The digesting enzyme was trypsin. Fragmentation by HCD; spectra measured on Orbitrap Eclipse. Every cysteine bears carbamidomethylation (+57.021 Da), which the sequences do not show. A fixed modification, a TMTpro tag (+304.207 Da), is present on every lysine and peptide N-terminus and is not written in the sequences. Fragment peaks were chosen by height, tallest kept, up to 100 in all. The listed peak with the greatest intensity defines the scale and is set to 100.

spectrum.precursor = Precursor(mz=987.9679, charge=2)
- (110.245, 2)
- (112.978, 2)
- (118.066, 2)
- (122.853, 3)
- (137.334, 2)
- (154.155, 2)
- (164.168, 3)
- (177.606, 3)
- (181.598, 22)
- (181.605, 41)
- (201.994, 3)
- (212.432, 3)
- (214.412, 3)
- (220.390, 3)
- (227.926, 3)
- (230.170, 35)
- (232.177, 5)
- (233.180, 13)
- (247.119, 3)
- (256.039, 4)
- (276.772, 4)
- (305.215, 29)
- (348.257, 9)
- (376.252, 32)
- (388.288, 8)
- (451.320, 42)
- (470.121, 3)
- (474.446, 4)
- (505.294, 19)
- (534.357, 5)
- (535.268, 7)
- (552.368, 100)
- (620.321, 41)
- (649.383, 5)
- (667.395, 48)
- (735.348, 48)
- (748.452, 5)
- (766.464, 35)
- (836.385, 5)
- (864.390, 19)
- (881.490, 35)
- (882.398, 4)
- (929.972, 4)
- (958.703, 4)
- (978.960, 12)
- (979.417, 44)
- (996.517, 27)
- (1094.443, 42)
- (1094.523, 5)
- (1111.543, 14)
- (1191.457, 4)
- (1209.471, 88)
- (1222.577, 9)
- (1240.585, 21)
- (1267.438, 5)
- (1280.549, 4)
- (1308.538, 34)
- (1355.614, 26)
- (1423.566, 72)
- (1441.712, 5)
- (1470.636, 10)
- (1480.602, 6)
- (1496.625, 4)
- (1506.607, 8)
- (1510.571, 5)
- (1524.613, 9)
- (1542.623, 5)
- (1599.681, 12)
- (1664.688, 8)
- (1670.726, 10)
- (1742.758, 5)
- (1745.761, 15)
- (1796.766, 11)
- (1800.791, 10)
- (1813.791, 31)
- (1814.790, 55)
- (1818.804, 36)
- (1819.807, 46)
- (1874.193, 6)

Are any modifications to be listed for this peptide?
No modifications to list.

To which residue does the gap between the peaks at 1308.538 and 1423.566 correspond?
Taking the difference yields 115.028, in agreement with aspartate (D), residue mass 115.027.

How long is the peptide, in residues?
Residue count: 12.

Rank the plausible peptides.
{"AEDDEDDDVDTK": "confident, 99%"}

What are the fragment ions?
451.320  y1
552.368  y2
667.395  y3
766.464  y4
881.490  y5
996.517  y6
1111.543  y7
1240.585  y8
1355.614  y9
1470.636  y10
1599.681  y11
376.252  b1
505.294  b2
620.321  b3
735.348  b4
864.390  b5
979.417  b6
1094.443  b7
1209.471  b8
1308.538  b9
1423.566  b10
1524.613  b11
534.357  y2-H2O
649.383  y3-H2O
748.452  y4-H2O
1094.523  y7-NH3
1222.577  y8-H2O
1191.457  b8-H2O
1506.607  b11-H2O
348.257  a1
1280.549  a9
1496.625  a11
978.960  precursor-H2O^2
305.215  tag ion

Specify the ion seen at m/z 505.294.
The ion b2 gives the peak at m/z 505.294; it corresponds to the first 2 residues (AE), charge 1+.

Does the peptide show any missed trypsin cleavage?
No missed cleavages.

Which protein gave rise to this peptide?
Prothymosin alpha (Ptma, P26350), residues 92 to 103 (not unique: other genes encoding it, 1).

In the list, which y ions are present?
y1, y2, y3, y4, y5, y6, y7, y8, y9, y10 and y11.